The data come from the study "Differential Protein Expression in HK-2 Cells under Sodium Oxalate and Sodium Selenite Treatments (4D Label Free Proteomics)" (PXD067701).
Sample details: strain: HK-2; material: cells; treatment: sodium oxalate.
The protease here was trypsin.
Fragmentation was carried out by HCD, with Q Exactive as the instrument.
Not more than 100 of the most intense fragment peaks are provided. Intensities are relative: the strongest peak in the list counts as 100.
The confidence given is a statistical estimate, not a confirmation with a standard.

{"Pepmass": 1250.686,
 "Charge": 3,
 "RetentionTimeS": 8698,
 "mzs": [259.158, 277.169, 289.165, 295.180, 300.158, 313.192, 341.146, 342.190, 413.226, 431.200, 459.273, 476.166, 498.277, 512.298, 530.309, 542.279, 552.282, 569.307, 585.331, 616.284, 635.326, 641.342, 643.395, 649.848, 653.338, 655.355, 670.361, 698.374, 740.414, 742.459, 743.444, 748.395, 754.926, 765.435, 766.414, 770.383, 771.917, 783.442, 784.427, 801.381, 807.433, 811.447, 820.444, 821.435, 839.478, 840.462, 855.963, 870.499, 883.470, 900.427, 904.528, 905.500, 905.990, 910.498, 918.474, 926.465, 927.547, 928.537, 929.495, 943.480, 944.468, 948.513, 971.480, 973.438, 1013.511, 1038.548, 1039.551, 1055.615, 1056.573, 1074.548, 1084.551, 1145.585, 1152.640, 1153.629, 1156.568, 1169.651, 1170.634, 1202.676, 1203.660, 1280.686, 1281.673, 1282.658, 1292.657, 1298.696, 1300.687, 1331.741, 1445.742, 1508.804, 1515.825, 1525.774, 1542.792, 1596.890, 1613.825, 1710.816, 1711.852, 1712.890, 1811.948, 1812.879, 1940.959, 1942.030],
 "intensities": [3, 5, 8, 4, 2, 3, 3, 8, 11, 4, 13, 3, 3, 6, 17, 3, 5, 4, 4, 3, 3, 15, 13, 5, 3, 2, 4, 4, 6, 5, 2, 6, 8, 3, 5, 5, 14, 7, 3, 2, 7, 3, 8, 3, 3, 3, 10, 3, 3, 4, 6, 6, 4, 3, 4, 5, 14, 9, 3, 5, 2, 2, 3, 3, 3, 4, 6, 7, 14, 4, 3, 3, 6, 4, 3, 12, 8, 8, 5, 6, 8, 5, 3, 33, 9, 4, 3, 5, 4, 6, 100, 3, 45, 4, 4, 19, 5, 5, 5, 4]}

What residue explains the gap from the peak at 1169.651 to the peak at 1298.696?
The match is glutamate (E): gap 129.045, residue mass 129.043.

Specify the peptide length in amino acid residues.
Peptide length = 35 residues.

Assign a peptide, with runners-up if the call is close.
- QALANATLC(cam)ILEPIMAVEVVAPNEFQGQVIAGINR - 99%

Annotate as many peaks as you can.
1542.792 y14 | 1613.825 y15 | 1298.696 b12 | 1712.890 y16 | 530.309 y5 | 641.342 internal-PIMAVE | 771.917 y14++ | 1056.573 b10 | 927.547 y9 | 459.273 y4 | 643.395 y6 | 1169.651 b11 | 413.226 internal-PIMA | 1281.673 b12-NH3 | 342.190 internal-PIM | 1202.676 y11 | 289.165 y2 | 807.433 y15++ | 1055.615 y10 | 783.442 b8 | 1525.774 y14-NH3 | 1152.640 b11-NH3 | 1039.551 b10-NH3 | 1280.686 b12-H2O | 512.298 internal-PIMAV | 1508.804 b14 | 552.282 b6-NH3 | 926.465 b9-NH3 | 742.459 y7 | 943.480 b9 | 766.414 b8-NH3 | 1282.658 y24-NH3++ | 1811.948 y17 | 670.361 b7 | 295.180 b3-H2O | 1331.741 y12 | 1038.548 b10-H2O | 431.200 internal-MAVE | 569.307 b6 | 653.338 b7-NH3 | 765.435 b8-H2O | 498.277 b5 | 341.146 internal-PNE | 1445.742 y13 | 910.498 y9-NH3 | 313.192 b3 | 300.158 internal-AVE

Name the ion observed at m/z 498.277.
At m/z 498.277: b5, corresponding to the first 5 residues (QALAN), charge 1+.

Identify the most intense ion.
m/z 1542.792 is y14: the last 14 residues (PNEFQGQVIAGINR), charge 1+.